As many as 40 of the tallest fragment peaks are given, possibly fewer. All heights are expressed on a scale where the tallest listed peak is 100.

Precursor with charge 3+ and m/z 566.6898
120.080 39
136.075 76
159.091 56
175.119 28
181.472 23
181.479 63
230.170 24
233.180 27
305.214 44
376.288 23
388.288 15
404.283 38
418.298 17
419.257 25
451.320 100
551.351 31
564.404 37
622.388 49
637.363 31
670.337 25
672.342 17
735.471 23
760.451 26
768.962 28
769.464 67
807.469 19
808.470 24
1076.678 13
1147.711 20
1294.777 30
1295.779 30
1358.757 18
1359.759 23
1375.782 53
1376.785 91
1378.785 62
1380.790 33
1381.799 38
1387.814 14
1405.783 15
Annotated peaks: y1 at 175.119, y6 at 1076.678, y7 at 1147.711, y8 at 1294.777, b1 at 404.283, b2 at 551.351, b3 at 622.388, b4 at 735.471, a1 at 376.288, imm. F at 120.080, whole tag at 305.214, y8 isotope at 1295.779
Peptide candidates:
- (+304.21)-VFAILENK(+304.21)R [99%]
Precursor mass error: -0.6 ppm; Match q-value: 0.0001; Source protein: Tenascin (Tnc, Q80YX1); Species: Mus musculus; Residues whose order the peaks leave open: L5-K8

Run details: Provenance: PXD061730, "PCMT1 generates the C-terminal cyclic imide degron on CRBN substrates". Species in the dataset: Homo sapiens and Mus musculus. Sample conditions: run type: fraction series; material: hippocampus; tmt channels: wild type and Crbn knockout mice (4 each); fraction: 14. Enzyme used for proteolysis: trypsin. Precursors were fragmented using HCD; instrument: Orbitrap Eclipse.